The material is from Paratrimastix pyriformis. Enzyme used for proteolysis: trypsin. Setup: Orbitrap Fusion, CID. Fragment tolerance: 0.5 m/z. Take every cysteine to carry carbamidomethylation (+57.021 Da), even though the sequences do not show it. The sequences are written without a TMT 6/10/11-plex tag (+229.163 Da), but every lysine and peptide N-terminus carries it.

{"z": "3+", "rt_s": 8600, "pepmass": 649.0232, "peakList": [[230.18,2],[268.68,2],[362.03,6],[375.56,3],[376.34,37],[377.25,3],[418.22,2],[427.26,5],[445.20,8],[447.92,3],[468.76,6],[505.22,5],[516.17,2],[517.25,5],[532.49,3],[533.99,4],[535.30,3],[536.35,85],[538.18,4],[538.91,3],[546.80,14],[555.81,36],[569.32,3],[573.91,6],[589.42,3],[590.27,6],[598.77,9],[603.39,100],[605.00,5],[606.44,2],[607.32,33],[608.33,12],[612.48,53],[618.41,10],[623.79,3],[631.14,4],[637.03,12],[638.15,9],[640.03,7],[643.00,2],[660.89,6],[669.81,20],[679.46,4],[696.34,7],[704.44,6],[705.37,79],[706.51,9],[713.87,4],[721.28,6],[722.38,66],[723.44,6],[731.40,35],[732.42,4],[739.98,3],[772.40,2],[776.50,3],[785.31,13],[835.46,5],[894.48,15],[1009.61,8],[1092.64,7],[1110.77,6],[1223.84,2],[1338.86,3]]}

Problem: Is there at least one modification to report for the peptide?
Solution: None.

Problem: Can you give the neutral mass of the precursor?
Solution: From (m/z − 1.00728) × 3 we get 1944.048 Da.

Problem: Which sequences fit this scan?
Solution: GFALIYDTLDACK
Assignment confidence: 99%

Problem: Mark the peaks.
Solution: 268.68 = y2++ | 376.34 = y1+ | 377.25 = y1+ isotope | 418.22 = y5++ | 447.92 = b6++ | 468.76 = y6++ | 536.35 = y2+ | 546.80 = b8-H2O++ | 555.81 = b8++ | 589.42 = y3-H2O+ | 598.77 = y8-H2O++ | 603.39 = b9-H2O++ | 607.32 = y3+ | 608.33 = y3+ isotope | 612.48 = b9++ | 618.41 = b4+ | 660.89 = b10-H2O++ | 669.81 = b10++ | 704.44 = y4-H2O+ | 705.37 = b11++ | 722.38 = y4+ | 723.44 = y4+ isotope | 731.40 = b5+ | 732.42 = b5+ isotope | 776.50 = b12-H2O++ | 785.31 = b12++ | 835.46 = y5+ | 894.48 = b6+ | 1009.61 = b7+ | 1092.64 = b8-H2O+ | 1110.77 = b8+ | 1223.84 = b9+ | 1338.86 = b10+

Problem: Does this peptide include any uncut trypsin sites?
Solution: It has none.

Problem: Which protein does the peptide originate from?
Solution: 40S ribosomal protein S24 (PAPYR_10156, A0ABQ8UAR0), residues 95 to 107.

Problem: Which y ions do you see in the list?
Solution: y1, y2, y3, y4, y5 and y6.